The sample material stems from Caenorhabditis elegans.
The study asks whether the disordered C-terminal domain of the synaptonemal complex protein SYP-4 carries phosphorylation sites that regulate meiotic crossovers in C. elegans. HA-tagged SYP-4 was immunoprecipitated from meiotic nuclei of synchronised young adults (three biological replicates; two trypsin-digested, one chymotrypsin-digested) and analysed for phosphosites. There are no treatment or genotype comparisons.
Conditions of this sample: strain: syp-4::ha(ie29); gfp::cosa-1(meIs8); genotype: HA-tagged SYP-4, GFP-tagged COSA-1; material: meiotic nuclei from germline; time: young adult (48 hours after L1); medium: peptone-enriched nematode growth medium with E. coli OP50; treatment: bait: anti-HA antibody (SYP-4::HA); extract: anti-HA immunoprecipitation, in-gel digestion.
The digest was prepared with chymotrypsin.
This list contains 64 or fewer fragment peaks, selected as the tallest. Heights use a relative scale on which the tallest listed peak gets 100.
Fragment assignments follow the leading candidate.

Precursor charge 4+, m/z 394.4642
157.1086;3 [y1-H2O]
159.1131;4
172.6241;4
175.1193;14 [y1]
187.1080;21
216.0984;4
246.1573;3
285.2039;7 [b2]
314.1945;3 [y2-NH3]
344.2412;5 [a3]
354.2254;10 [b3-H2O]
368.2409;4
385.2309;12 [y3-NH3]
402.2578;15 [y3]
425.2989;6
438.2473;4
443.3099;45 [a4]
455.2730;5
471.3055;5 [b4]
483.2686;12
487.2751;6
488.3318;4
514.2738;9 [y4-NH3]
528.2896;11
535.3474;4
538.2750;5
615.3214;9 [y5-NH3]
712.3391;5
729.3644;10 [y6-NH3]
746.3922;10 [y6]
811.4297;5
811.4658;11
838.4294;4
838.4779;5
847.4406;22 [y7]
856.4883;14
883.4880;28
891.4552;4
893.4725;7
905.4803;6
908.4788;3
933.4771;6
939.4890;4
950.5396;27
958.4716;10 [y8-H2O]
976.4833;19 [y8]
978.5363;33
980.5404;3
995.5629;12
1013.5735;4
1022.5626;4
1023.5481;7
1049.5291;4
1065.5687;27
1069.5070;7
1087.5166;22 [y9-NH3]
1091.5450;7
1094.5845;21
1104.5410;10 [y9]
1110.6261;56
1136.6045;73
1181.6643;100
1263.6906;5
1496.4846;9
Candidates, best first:
1. RKSVQETNTEARR, probability 0.99
Modified residues: none
Calculated mass: 1573.8285 Da
Mass error: -0.5 ppm
Backbone bonds with an ion: 7 of 12
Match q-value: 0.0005
Species: Caenorhabditis elegans
Order taken from the database: R1-K2, S3-V4, N8-E10, A11-R12